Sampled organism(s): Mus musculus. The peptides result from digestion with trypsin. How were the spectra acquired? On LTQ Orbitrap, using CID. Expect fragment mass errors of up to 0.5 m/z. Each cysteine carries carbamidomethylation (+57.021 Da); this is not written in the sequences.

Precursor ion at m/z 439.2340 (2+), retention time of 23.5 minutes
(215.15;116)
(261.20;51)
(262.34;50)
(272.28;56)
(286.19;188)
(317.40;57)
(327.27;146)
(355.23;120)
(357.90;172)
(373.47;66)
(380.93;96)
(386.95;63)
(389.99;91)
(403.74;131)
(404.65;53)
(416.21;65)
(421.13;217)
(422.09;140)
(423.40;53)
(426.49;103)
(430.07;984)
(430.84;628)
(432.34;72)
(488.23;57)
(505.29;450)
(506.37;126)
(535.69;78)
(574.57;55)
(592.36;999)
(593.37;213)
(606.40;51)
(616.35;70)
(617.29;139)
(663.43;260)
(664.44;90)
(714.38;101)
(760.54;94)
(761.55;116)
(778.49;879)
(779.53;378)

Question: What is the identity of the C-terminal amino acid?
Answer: Lysine, symbol K.

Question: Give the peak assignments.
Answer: y4 505.29; y5 +T 606.40; y7 +TA 778.49; b3 +VTA 272.28; b6 +TDK 616.35; b4-H2O 355.23; b7-NH3 714.38; y7++ or y3 389.99; parent-H2O++ 430.07; y4 iso1 506.37; y7 iso1 779.53

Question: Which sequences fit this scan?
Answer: {"VTATDKDK": "95%"}

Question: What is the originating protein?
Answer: Cadherin EGF LAG seven-pass G-type receptor 3 (Celsr3, Q91ZI0), residues 558 to 565.